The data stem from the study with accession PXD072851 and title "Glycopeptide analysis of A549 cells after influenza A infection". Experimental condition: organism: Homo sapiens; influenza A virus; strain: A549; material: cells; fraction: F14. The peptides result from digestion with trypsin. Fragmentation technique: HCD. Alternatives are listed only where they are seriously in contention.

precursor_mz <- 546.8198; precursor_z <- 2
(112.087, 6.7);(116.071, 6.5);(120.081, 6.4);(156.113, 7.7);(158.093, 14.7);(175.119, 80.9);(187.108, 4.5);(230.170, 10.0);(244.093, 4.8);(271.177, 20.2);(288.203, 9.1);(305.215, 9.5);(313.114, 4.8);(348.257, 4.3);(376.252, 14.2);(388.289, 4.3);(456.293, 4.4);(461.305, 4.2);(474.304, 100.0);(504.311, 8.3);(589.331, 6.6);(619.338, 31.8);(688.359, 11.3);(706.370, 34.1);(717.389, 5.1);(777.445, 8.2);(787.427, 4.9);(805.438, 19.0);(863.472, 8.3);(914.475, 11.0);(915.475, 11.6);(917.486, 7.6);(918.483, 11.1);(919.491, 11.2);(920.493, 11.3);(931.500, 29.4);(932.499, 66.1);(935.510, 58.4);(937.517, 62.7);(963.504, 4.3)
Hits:
- [TMTpro]-AQDSVLR, probability 0.99
Mods: a TMTpro tag on the N-terminus | Chemical formula: C40[13C]7H82N12[15N]2O15 | Mass error: -0.8 ppm | Bond coverage: 6 of 6 | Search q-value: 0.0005 | Protein match: Structural maintenance of chromosomes protein 4 (SMC4, Q9NTJ3) | Protein's organism: Homo sapiens | Observed mass: 1091.625 Da | Residues the ladder does not order: none
Ion assignments:
  112.087 imm(R-NH3)
  158.093 y1-NH3
  175.119 y1
  187.108 int. SV
  244.093 int. QD
  271.177 y2-NH3
  288.203 y2
  305.215 whole tag
  348.257 a1
  376.252 b1
  456.293 y4-H2O
  474.304 y4
  504.311 b2
  589.331 y5
  619.338 b3
  688.359 b4-H2O
  706.370 b4
  717.389 y6
  777.445 a5
  787.427 b5-H2O
  805.438 b5